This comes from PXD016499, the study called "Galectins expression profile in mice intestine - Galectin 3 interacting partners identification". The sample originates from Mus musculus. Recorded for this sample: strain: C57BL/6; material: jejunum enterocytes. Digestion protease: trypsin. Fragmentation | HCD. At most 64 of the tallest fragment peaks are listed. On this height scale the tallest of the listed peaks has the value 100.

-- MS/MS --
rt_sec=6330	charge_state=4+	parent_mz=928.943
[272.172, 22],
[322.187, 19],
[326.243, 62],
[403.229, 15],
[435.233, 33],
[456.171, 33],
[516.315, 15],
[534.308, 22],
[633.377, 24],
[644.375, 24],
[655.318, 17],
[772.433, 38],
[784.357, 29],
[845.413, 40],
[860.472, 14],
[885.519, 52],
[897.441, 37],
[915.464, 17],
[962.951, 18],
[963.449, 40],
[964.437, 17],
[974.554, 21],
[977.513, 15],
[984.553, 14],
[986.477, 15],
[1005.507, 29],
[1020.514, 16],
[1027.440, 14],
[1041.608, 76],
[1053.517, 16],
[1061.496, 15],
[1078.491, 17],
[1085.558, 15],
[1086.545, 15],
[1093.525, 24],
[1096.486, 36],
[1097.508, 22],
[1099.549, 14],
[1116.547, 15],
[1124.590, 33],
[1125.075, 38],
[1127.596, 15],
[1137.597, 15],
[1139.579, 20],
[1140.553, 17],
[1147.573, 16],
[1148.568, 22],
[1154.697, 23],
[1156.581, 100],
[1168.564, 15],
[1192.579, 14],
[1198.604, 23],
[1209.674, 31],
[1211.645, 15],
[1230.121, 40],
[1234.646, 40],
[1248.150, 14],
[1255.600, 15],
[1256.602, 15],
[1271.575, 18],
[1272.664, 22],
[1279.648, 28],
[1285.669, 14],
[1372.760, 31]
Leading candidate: MLAPYYNQGYFLIEEGSKPEDVDGVLEEFGFR
Estimated confidence: uncertain, 60%
Lower-ranked matches: none of these (uncertain, 40%)
Marked peaks: 322.187 y2, 655.318 y5, 784.357 y6, 897.441 y7, 963.449 b8-H2O, 964.437 b8-NH3, 1053.517 y9, 1061.496 y19-NH3^2+, 1168.564 y10, 1256.602 y22^2+